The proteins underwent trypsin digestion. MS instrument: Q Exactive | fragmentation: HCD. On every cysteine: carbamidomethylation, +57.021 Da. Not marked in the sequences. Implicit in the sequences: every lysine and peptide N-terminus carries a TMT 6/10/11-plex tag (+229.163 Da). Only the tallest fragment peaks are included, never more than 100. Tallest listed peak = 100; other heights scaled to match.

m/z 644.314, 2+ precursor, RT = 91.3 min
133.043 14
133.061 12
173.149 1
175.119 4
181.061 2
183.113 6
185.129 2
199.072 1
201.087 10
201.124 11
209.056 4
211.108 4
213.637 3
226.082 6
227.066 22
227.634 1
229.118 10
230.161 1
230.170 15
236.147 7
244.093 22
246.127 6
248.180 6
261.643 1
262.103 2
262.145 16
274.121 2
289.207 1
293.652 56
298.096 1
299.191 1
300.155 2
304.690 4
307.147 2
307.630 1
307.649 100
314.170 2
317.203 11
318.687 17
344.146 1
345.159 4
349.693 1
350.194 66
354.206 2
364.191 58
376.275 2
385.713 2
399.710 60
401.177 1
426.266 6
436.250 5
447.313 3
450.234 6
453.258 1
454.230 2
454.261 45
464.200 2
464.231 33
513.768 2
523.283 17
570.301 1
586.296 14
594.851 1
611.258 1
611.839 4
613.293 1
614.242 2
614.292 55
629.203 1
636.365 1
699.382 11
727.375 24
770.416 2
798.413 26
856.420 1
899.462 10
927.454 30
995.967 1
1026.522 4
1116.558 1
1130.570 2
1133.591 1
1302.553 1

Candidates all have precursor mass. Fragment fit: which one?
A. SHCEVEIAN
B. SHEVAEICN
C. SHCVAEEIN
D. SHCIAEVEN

D fits best.

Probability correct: 0.99
Fragment matches: y1 (133.061); y2 (262.103); b1 (317.203); b2 (454.261); b3 (614.292); b4 (727.375); b4^2+ (364.191); b5 (798.413); b5^2+ (399.710); b6 (927.454); b6^2+ (464.231); b7 (1026.522); b7^2+ (513.768); y2-H2O (244.093); y3-NH3 (344.146); b2-H2O (436.250); a1 (289.207); a2 (426.266); a3 (586.296); a4 (699.382); a5 (770.416); a6 (899.462); IA internal (185.129); AE internal (201.087); EV-CO internal (201.124); EV-H2O internal (211.108); EV internal (229.118); CI-CO internal (246.127); CI internal (274.121); HC internal (298.096); AEV internal (300.155); IAE internal (314.170); CIA internal (345.159); immonium C(cam) (133.043); intact tag (230.170)